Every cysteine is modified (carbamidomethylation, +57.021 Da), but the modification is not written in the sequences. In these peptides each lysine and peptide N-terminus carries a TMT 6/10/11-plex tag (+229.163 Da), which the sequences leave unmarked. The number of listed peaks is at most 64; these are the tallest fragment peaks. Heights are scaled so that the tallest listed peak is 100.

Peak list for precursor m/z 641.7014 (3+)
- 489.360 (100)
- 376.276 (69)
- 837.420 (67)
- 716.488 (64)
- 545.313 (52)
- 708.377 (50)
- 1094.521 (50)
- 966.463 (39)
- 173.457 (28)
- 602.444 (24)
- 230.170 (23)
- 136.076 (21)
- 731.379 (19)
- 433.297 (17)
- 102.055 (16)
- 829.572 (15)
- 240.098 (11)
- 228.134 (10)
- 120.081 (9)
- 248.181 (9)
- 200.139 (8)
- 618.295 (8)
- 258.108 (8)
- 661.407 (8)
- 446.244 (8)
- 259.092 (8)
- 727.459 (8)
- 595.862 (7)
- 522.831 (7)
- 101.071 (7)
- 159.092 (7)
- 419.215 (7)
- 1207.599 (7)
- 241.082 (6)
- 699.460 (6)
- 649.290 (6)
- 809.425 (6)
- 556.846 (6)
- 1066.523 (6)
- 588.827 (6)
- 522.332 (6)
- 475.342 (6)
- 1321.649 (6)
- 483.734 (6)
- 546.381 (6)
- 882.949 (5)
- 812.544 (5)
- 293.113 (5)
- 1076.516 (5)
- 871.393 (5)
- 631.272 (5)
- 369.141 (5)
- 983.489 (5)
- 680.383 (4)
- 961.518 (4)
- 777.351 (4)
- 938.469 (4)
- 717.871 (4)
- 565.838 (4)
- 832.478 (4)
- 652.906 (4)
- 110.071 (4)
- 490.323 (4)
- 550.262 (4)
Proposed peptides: {"DTVYEEQINILK": "near certain"}
PTMs: only the fixed ones
Calculated mass: 1922.0766 Da
Bonds covered: 10 of 11
Taxon: Homo sapiens
Peak assignments: 101.071 = immonium Q | 102.055 = immonium E | 136.076 = immonium Y | 200.139 = internal IN-CO | 228.134 = internal IN | 230.170 = cleaved tag | 240.098 = internal EQ-H2O | 241.082 = internal EE-H2O | 258.108 = internal EQ | 259.092 = internal EE | 293.113 = internal YE | 376.276 = y1+ | 446.244 = b2+ | 489.360 = y2+ | 545.313 = b3+ | 602.444 = y3+ | 680.383 = a4+ | 699.460 = y4-NH3+ | 708.377 = b4+ | 716.488 = y4+ | 809.425 = a5+ | 812.544 = y5-NH3+ | 829.572 = y5+ | 837.420 = b5+ | 938.469 = a6+ | 966.463 = b6+ | 1066.523 = a7+ | 1076.516 = b7-H2O+ | 1094.521 = b7+ | 1207.599 = b8+ | 1321.649 = b9+

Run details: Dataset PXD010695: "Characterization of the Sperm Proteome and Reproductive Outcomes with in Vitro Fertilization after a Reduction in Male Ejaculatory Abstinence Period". The sample is from Homo sapiens. Sample conditions: material: sperm from semen; clinical group: normal. Proteolysis: trypsin. MS/MS on Orbitrap Fusion, fragmentation by HCD.